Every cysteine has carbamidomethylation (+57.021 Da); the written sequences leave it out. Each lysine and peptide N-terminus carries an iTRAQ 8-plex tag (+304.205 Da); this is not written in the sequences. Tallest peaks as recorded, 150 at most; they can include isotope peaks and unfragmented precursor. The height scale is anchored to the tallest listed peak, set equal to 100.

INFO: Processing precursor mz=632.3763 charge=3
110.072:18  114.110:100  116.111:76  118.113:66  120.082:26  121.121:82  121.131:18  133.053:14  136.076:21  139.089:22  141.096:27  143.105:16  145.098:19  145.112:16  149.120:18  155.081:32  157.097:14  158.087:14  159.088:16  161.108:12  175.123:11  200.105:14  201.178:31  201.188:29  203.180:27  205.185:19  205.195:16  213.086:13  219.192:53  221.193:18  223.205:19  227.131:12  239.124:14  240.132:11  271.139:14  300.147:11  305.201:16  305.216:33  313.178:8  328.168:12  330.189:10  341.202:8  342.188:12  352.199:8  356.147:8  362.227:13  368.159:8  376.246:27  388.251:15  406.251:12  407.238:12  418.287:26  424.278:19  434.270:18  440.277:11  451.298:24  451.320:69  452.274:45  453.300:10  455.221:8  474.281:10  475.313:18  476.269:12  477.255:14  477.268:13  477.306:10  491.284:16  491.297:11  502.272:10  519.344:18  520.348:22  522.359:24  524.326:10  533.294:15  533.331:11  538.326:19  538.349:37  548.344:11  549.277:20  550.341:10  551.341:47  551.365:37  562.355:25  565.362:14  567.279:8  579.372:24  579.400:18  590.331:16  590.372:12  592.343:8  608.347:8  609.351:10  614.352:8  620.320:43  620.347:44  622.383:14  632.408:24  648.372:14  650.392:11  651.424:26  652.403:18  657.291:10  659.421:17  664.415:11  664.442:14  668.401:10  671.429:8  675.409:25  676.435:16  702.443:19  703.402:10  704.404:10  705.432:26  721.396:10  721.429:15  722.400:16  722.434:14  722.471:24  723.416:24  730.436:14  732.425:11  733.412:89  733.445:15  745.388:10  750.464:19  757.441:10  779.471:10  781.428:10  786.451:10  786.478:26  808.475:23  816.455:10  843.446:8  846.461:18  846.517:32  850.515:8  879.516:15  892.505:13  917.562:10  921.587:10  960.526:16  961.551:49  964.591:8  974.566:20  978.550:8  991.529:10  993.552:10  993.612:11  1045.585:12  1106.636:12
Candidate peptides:
1) WELIQAQALSK (very high, 99%)
PTMs: only the fixed ones; Chemical formula: C73[13C]14H143N21[15N]2O23; Matched intensity: 29%; Protein: KASH domain-containing protein (SYNE1, A0ABI7Y5U7); Residues: 599-609; Organism: Felis catus; Measured neutral mass: 1894.107 Da; Residues the ladder does not order: none
Fragment assignments:
y1 +K: 451.320
y2 +S: 538.349
y3 +L: 651.424
y4 +A: 722.471
y5 +Q: 850.515
b1 +W: 491.297
b2 +E: 620.347
b3 +L: 733.412
b4 +I: 846.517
b5 +Q: 974.566
b6 +A: 1045.585
y2-18: 520.348
y6-18^2: 452.274
a2: 592.343
a3: 705.432
AQA internal: 271.139
whole tag: 305.216
reporter: 114.110
reporter: 116.111
reporter: 118.113
reporter: 121.121

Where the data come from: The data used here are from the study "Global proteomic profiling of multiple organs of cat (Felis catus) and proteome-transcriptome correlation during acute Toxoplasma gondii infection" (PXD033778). The biological source of the sample is Felis catus. Conditions of this sample: time: 7 days post-infection. Digestion was done with trypsin. Recorded on TripleTOF 5600.